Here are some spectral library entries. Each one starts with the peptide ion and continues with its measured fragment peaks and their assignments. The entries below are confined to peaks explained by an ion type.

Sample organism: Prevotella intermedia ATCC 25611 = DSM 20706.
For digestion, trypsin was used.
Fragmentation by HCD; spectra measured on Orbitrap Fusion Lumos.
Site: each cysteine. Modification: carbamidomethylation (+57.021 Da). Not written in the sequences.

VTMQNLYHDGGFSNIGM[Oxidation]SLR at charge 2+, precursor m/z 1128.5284
```text
110.071 [9] [imm H]
136.075 [9] [imm Y]
175.118 [24] [y1]
201.123 [12] [b2]
288.202 [8] [y2]
314.152 [11] [b3-H2O]
356.192 [9] [int. QNL]
361.154 [9] [int. TMQ]
374.150 [13] [int. MQN]
375.234 [10] [y3]
460.221 [8] [b4]
487.231 [8] [int. MQNL]
515.293 [18] [y5-CH4SO]
557.238 [12] [b5-NH3]
574.266 [14] [b5]
579.292 [15] [y5]
670.323 [8] [b6-NH3]
671.828 [19] [y13-CH4SO++]
687.350 [13] [b6]
703.829 [9] [y13++]
704.331 [9] [y13++ iso1]
829.454 [15] [y8-CH4SO]
832.397 [8] [b7-H2O]
850.419 [10] [b7]
959.473 [8] [a8]
987.472 [16] [b8]
1033.542 [10] [y10-CH4SO]
1090.561 [73] [y11-CH4SO]
1096.530 [79] [parent-CH4SO++]
1102.503 [24] [b9]
1119.514 [11] [parent-H2O++]
1154.562 [25] [y11]
1205.588 [69] [y12-CH4SO]
1269.589 [31] [y12]
1342.648 [100] [y13-CH4SO]
1406.644 [44] [y13]
1505.712 [60] [y14-CH4SO]
1569.707 [28] [y14]
1677.773 [11] [b15]
```
Posterior probability: 99%

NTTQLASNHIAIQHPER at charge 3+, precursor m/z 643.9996
```text
110.071 [23] [imm H]
158.092 [8] [y1-NH3]
175.118 [8] [y1]
188.102 [44] [a2]
198.087 [11] [b2-H2O]
216.097 [52] [b2]
230.113 [19] [int. TQ]
299.134 [16] [b3-H2O]
317.143 [6] [b3]
339.140 [7] [int. SNH]
343.198 [7] [int. TQL]
410.177 [13] [int. ASNH]
427.190 [7] [b4-H2O]
550.801 [14] [y9++]
607.822 [8] [y10++]
638.321 [7] [parent-NH3+++]
651.339 [27] [y11++]
678.346 [7] [y12-NH3++]
686.857 [77] [y12++]
734.884 [14] [y13-NH3++]
743.398 [76] [y13++]
779.415 [30] [y6]
798.421 [16] [y14-H2O++]
798.917 [51] [y14-NH3++]
807.428 [28] [y14++]
849.440 [13] [y15-NH3++]
850.451 [100] [y7]
857.951 [73] [y15++]
908.476 [8] [y16++]
963.534 [35] [y8]
1100.591 [17] [y9]
1301.661 [13] [y11]
```
Posterior probability: 99%

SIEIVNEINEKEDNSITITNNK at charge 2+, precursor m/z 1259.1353
```text
129.102 [9] [y1-H2O]
173.128 [28] [a2]
201.123 [37] [b2]
215.139 [9] [int. IT]
243.133 [13] [int. IE]
244.093 [12] [int. NE]
261.155 [22] [y2]
330.165 [100] [b3]
375.198 [25] [y3]
415.254 [12] [a4]
443.249 [54] [b4]
456.244 [14] [int. EIVN]
476.245 [81] [y4]
524.307 [14] [b5-H2O]
542.317 [16] [b5]
589.329 [14] [y5]
690.375 [33] [y6]
785.401 [19] [b7]
803.458 [16] [y7]
1119.568 [10] [y10]
1248.600 [14] [y11]
1250.123 [10] [parent-H2O++]
1250.619 [20] [parent-NH3++]
1376.700 [21] [y12]
1602.762 [9] [y14-NH3]
1619.786 [22] [y14]
1620.791 [26] [y14 iso1]
1732.856 [12] [y15]
1975.954 [12] [y17]
```
Posterior probability: 99%